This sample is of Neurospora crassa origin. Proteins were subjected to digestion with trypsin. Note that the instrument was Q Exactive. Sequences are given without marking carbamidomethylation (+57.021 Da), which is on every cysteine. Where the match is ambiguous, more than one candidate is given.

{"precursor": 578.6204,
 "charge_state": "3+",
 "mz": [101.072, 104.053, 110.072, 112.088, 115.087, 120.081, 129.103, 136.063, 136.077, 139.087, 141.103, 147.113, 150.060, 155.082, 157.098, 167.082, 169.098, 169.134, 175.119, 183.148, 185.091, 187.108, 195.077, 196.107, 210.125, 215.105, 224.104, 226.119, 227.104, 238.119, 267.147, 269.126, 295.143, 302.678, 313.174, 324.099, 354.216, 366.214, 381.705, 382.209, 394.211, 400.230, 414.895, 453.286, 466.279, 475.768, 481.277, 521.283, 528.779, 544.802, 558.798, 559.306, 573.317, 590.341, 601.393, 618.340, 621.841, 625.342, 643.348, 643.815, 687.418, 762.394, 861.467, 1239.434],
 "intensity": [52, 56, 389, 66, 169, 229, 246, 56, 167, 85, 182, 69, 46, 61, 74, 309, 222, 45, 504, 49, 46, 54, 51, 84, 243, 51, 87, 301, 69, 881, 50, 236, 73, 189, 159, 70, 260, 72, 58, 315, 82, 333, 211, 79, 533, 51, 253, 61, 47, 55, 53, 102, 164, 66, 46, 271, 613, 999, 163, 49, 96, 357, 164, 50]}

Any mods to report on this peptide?
Yes, the peptide bears phosphorylation on S3.

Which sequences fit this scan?
VGS(ph)PAPGGGLVHPQPQR
Match confidence: 99%

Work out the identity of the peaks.
175.119 y1
400.230 y3
625.342 y5
313.174 y5++
762.394 y6
381.705 y6++
861.467 y7
544.802 y10++
573.317 y11++
621.841 y12++
157.098 b2
324.099 b3
139.087 b2-H2O
226.119 b3-H3PO4
394.211 b5-H3PO4
129.103 a2
141.103 PA-CO internal
155.082 PG internal
169.098 PA internal
269.126 PGGG internal
382.209 PGGGL internal
481.277 PGGGLV internal
101.072 immonium Q
110.072 immonium H
112.088 immonium R-NH3

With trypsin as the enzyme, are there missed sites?
No.

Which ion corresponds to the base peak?
The ion y5 accounts for m/z 625.342: the last 5 residues (PQPQR), charge 1+.